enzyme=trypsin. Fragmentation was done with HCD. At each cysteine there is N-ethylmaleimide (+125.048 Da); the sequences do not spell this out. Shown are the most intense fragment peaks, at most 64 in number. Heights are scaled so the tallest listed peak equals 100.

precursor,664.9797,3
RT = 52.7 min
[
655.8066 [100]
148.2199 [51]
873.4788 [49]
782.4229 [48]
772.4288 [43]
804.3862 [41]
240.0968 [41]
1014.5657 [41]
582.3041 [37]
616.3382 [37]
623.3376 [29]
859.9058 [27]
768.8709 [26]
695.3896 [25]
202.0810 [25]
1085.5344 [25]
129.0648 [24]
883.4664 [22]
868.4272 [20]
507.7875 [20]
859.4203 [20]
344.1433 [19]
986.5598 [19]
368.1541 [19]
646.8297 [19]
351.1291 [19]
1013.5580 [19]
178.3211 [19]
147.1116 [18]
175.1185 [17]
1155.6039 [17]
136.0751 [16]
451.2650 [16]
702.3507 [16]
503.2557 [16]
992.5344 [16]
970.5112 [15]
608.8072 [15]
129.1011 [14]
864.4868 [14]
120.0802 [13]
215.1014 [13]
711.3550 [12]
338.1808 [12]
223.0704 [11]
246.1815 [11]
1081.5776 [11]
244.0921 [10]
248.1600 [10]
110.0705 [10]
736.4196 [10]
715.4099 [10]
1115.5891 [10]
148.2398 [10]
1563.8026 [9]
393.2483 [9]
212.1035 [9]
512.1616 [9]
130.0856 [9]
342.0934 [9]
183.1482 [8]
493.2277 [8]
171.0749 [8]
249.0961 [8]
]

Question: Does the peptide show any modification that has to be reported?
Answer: Yes. What should be reported: deamidation on Q13.

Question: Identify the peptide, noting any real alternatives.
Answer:
  EQQADEHYQQITQ[+0.9840]FVK: near certain

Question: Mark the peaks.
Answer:
m/z 147.1116: y1
m/z 246.1815: y2
m/z 393.2483: y3
m/z 623.3376: y5
m/z 736.4196: y6
m/z 864.4868: y7
m/z 992.5344: y8
m/z 1155.6039: y9
m/z 646.8297: y10^2
m/z 711.3550: y11^2
m/z 768.8709: y12^2
m/z 804.3862: y13^2
m/z 868.4272: y14^2
m/z 129.1011: y1-H2O
m/z 130.0856: y1-NH3
m/z 702.3507: y11-H2O^2
m/z 859.4203: y14-H2O^2
m/z 859.9058: y14-NH3^2
m/z 240.0968: b2-H2O
m/z 368.1541: b3-H2O
m/z 110.0705: immonium H
m/z 120.0802: immonium F
m/z 136.0751: immonium Y